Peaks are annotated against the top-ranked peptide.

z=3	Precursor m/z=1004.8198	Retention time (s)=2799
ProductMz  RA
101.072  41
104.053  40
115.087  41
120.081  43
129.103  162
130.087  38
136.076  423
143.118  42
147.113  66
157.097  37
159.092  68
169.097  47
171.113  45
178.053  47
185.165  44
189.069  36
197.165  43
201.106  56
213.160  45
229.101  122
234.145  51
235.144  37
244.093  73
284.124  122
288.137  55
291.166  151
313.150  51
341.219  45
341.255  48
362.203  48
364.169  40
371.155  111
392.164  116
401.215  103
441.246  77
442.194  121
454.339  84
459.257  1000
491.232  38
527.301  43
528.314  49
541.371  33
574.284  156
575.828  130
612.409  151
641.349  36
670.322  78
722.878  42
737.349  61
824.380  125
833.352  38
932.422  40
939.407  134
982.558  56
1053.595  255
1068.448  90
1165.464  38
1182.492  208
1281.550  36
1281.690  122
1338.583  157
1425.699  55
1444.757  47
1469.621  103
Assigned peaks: 147.113 = y1 +K | 234.145 = y2 +S | 291.166 = y3 +G | 362.203 = y4 +A | 459.257 = y5 +P | 574.284 = y6 +D | 737.349 = y7 +Y | 824.380 = y8 +S | 939.407 = y9 +D | 1068.448 = y10 +E | 1182.492 = y11 +N | 1281.550 = y12 +V | 1338.583 = y13 +G | 1469.621 = y14 +M | 341.255 = b3 +KVI | 454.339 = b4 +I | 541.371 = b5 +S | 612.409 = b6 +A | 982.558 = b10 | 1053.595 = b11 +A | 527.301 = b11^2 | 575.828 = b12^2 +P | 1281.690 = b13 +M | 641.349 = b13^2 | 1444.757 = b14 +Y | 722.878 = b14^2 | 129.103 = y1-H2O | 130.087 = y1-NH3 | 441.246 = y5-H2O | 1165.464 = y11-NH3 | 157.097 = internal-GV | 169.097 = internal-AP | 185.165 = internal-VI-CO | 189.069 = internal-MG | 201.106 = internal-PM-CO | 213.160 = internal-VI | 229.101 = internal-PM | 244.093 = internal-NE | 284.124 = internal-DAP | 288.137 = internal-VMG | 313.150 = internal-PAGS | 371.155 = internal-PSAD | 392.164 = internal-PMY | 442.194 = internal-PSADA | 491.232 = internal-PMYV | 104.053 = imm M | 136.076 = imm Y
Peptide call: KVIISAPSADAPMYVMGVNEDSYDPAGSK
Confidence: 99%
PTMs: none
Backbone bonds with an ion: 23 of 28
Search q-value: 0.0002
From protein: Uncharacterized protein (BOX15_Mlig029440g2, A0A267F303)
Protein's organism: Macrostomum lignano
Precursor neutral mass: 3011.438 Da
Order taken from the database: K1-I3, P7-D10

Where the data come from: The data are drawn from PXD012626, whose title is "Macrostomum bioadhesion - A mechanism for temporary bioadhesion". Sampled organism(s): Macrostomum lignano. Proteolysis was carried out with trypsin. Measured on Q Exactive (HCD).